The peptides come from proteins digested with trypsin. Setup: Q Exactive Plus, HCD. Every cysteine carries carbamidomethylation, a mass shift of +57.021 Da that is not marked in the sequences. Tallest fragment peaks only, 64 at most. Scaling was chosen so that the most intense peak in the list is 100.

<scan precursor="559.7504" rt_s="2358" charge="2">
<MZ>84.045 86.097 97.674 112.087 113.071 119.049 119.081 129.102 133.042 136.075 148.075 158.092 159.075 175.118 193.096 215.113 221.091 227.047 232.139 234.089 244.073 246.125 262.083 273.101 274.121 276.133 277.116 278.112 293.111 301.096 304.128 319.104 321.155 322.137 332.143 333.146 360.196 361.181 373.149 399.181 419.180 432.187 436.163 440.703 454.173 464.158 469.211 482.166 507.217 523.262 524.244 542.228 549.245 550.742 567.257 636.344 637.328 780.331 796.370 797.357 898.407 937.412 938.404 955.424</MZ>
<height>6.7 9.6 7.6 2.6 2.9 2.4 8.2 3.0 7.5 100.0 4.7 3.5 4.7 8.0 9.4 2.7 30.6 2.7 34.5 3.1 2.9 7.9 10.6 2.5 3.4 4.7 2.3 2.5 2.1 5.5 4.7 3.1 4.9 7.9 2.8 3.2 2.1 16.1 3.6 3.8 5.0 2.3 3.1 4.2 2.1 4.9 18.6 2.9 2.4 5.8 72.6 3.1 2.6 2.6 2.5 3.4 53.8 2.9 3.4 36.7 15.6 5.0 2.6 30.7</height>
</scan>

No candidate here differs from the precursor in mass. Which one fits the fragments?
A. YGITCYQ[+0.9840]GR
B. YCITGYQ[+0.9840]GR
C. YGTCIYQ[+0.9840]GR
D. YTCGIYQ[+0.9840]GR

(C)
b and y ions that find a matching peak: 7 for A, 5 for B, 12 for C and 7 for D.

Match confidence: confident, 99%
Peak annotations: 86.097 [immonium L/I] | 112.087 [immonium R-NH3] | 133.042 [immonium C(cam)] | 136.075 [immonium Y] | 158.092 [y1-NH3] | 159.075 [int GT] | 175.118 [y1] | 193.096 [a2] | 215.113 [y2-NH3] | 221.091 [b2] | 232.139 [y2] | 234.089 [int TC-CO] | 244.073 [int TC-H2O] | 246.125 [int CI-CO] | 262.083 [int TC] | 274.121 [int CI] | 293.111 [int YQ[+0.9840]] | 301.096 [int GTC-H2O] | 304.128 [b3-H2O] | 319.104 [int GTC] | 322.137 [b3] | 361.181 [y3] | 399.181 [y6^2] | 432.187 [int GTCI] | 440.703 [y7-H2O^2] | 454.173 [a4] | 464.158 [b4-H2O] | 469.211 [y8-H2O^2] | 482.166 [b4] | 507.217 [y4-NH3] | 524.244 [y4] | 550.742 [p-H2O^2] | 637.328 [y5] | 780.331 [y6-NH3] | 797.357 [y6] | 898.407 [y7] | 937.412 [y8-H2O] | 938.404 [y8-NH3] | 955.424 [y8]